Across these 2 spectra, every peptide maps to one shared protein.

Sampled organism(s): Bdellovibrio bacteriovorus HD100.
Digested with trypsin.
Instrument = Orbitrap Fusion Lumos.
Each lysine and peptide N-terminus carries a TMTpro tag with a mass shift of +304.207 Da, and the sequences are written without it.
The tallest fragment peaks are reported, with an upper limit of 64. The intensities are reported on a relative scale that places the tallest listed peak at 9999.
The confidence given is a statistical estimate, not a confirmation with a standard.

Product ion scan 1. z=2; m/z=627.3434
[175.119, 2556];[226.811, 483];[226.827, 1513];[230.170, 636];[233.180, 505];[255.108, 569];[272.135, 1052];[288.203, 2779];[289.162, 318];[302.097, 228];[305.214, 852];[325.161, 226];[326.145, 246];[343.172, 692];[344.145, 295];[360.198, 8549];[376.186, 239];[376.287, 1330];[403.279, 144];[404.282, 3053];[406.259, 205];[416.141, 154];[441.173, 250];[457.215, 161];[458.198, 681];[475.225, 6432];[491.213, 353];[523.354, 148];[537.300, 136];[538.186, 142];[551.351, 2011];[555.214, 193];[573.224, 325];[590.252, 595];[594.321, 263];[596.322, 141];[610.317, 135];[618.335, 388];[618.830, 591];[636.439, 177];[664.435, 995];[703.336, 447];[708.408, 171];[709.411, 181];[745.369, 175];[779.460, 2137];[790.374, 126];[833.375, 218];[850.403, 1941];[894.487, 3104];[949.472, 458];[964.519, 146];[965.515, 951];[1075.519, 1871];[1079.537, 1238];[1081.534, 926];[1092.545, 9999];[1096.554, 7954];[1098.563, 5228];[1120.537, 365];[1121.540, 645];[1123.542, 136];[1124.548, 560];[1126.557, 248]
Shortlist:
1. VFLDDANR (firm, 99%)
Identified fragments: 175.12 y1 | 289.16 y2 | 360.20 y3 | 475.23 y4 | 590.25 y5 | 703.34 y6 | 850.40 y7 | 404.28 b1 | 551.35 b2 | 664.44 b3 | 779.46 b4 | 894.49 b5 | 272.14 y2-17 | 343.17 y3-17 | 457.22 y4-18 | 458.20 y4-17 | 573.22 y5-17 | 833.38 y7-17 | 376.29 a1 | 523.35 a2 | 636.44 a3 | 618.34 p-18(2+) | 618.83 p-17(2+) | 302.10 int. DDA | 344.15 int. LDD | 376.19 int. FLD | 416.14 int. DDAN | 491.21 int. FLDD | 305.21 tag ion

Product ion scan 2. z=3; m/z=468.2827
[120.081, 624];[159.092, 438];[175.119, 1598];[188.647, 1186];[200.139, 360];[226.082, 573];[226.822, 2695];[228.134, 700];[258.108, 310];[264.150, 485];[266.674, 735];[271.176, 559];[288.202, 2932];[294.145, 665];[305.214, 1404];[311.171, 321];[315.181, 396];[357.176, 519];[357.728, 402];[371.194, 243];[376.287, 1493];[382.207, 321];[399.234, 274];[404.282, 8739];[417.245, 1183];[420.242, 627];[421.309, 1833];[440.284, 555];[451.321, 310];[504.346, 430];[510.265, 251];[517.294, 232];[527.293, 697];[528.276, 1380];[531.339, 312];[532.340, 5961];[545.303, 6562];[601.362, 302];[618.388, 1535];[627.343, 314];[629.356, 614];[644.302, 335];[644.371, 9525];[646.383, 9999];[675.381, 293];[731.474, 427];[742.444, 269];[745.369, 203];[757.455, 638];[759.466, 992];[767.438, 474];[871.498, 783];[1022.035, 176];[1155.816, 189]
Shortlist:
1. VQNIVQELR (firm, 99%)
Identified fragments: 175.12 y1 | 288.20 y2 | 417.25 y3 | 545.30 y4 | 644.37 y5 | 757.46 y6 | 871.50 y7 | 404.28 b1 | 532.34 b2 | 646.38 b3 | 759.47 b4 | 271.18 y2-17 | 399.23 y3-18 | 527.29 y4-18 | 528.28 y4-17 | 264.15 y4-18(2+) | 627.34 y5-17 | 629.36 b3-17 | 742.44 b4-17 | 376.29 a1 | 504.35 a2 | 618.39 a3 | 731.47 a4 | 200.14 int. NI-28 | 228.13 int. NI | 258.11 int. QE | 357.18 int. VQE | 371.19 int. QEL | 305.21 tag ion

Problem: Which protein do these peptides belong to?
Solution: Transcription termination/antitermination protein NusA (nusA, Q6MMS7).

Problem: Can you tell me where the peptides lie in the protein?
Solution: VQNIVQELR (264-272), VFLDDANR (301-308).

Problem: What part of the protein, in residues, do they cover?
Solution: Covered: 17 of 462 residues = 4%.